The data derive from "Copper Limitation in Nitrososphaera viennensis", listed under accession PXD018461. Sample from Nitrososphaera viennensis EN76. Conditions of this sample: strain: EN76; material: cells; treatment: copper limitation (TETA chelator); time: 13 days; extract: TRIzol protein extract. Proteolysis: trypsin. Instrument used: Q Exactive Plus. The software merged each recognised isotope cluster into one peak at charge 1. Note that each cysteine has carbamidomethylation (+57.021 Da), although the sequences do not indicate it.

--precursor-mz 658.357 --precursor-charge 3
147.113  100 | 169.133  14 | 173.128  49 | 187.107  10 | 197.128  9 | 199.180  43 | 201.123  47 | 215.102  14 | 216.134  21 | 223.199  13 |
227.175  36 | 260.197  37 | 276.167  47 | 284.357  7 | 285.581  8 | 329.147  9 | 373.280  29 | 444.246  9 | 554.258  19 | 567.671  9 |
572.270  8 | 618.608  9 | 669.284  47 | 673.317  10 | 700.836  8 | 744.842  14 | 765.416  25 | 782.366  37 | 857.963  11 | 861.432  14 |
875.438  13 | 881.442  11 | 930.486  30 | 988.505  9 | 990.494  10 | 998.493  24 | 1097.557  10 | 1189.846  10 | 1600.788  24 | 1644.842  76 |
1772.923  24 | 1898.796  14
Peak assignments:
147.11 → y1
1644.84 → y15
173.13 → a2
201.12 → b2
199.18 → internal LL-CO
260.20 → y2
227.18 → internal LL
930.49 → y17 2+
373.28 → y3
765.42 → y14 2+
1600.79 → b15
1772.92 → y16
216.13 → internal SK
215.10 → internal DV
187.11 → internal DV-CO
444.25 → b4
Top hit: ISKDGIGDRVEDVTDLLK
Estimated confidence: fairly confident
Could also be: none
Chemical formula: C84H145N23O31
Monoisotopic mass: 1972.0477 Da
Explained intensity: 59%
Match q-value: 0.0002
Source protein: Glutamyl-tRNA(Gln) amidotransferase subunit E (gatE, A0A060HG15)
Protein positions: 287-304
Precursor neutral mass: 1972.049 Da
Order taken from the database: G5-D15